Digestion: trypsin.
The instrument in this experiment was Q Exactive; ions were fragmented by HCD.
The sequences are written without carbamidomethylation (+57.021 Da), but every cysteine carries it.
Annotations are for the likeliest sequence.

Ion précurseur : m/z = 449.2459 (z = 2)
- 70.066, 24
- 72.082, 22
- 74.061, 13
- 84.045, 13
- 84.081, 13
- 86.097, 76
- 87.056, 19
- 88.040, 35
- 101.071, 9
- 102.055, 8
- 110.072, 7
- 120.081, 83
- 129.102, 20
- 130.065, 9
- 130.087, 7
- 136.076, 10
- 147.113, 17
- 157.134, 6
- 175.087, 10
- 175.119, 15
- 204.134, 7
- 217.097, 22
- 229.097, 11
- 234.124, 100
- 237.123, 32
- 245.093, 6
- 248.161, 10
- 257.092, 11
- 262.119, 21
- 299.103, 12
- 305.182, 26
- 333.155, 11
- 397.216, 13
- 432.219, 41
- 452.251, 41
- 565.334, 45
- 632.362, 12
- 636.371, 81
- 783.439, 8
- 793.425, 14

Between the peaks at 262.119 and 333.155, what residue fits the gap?
The gap is 71.036, which matches alanine (A), residue mass 71.037.

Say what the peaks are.
74.061  imm T
84.081  imm K-17
86.097  imm L/I
87.056  a1
120.081  imm F
129.102  y1-18
130.087  y1-17
147.113  y1
234.124  a2
245.093  b2-17
248.161  y2
262.119  b2
305.182  y3
333.155  b3
452.251  y4
565.334  y5
636.371  y6
783.439  y7

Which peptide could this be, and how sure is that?
1. NFALFGTK: confident